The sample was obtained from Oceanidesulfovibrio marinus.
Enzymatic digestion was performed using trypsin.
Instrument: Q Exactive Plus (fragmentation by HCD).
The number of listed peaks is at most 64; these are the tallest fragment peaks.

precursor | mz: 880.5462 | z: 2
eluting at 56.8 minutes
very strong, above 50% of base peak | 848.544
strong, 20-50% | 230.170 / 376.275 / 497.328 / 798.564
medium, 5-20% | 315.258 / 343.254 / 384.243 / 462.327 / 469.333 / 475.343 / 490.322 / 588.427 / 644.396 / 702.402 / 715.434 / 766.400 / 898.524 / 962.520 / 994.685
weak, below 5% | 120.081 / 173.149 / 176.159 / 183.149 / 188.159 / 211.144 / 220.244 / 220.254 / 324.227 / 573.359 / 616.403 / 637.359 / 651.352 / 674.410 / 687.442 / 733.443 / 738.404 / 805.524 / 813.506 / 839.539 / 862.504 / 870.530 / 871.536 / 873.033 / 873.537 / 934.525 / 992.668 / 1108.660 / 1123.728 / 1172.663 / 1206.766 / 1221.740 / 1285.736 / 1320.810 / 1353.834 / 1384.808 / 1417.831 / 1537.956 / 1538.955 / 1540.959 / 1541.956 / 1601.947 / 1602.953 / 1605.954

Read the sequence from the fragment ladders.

The neutral mass calculated from the precursor m/z 880.5462 and charge 2+ is 1759.078 Da.

y series, read from the C-terminus, beginning at water plus a proton (19.018):
y1 376.275: +357.257 = K(+229.16)
y2 475.343: +99.068 = V
y3 588.427: +113.084 = L/I
y5 798.564: +210.137 = a gap that could be L/I + P
y7 994.685: +196.121 = a gap that could be P + V
y8 1123.728: +129.043 = E
y10 1417.831: +294.103 = a gap that could be F + M(+15.99), or M + Y
Subtracting the last y ion from MH+: 342.25 = L/I with the terminal +229.16

With a proton (1.007) as the starting point, the b ladder from the N-terminus reads:
b1 343.254: +342.247 = L/I with the terminal +229.16
b2 490.322: +147.068 = F
b3 637.359: +147.037 = M(+15.99)
b4 766.400: +129.041 = E
b6 962.520: +196.120 = a gap that could be P + V
b8 1172.663: +210.143 = a gap that could be L/I + P
b9 1285.736: +113.073 = L/I
b10 1384.808: +99.072 = V
Step from the final b ion to the whole peptide (MH+ - H2O): 357.27 = K(+229.16)

Together the steps give [+229.1629]-LFM[+15.9949]E<gap 196.120><gap 210.143>LVK[+229.1629], with each open stretch written as its mass. Read L as L or I.

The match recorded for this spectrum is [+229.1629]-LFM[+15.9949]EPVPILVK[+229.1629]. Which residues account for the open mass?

The gap of 196.120 is PV, calculated 196.121.
The gap of 210.143 is PI, calculated 210.137.
The peptide's calculated mass is 1759.072 Da.

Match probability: 99%
Assignments:
ion	m/z
y(1)+	376.275
y(2)+	475.343
y(3)+	588.427
y(5)+	798.564
y(7)+	994.685
y(8)+	1123.728
y(10)+	1417.831
b(1)+	343.254
b(2)+	490.322
b(3)+	637.359
b(4)+	766.400
b(6)+	962.520
b(8)+	1172.663
b(9)+	1285.736
b(10)+	1384.808
y(9)-CH4SO+	1206.766
y(10)-CH4SO+	1353.834
b(3)-CH4SO+	573.359
b(4)-CH4SO+	702.402
b(6)-CH4SO+	898.524
b(8)-CH4SO+	1108.660
b(9)-CH4SO+	1221.740
b(10)-CH4SO+	1320.810
a(1)+	315.258
a(2)+	462.327
a(4)+	738.404
a(6)+	934.525
prec-CH4SO++	848.544
prec-H2O++	871.536
int(PIL)	324.227
imm(F)	120.081
whole tag	230.170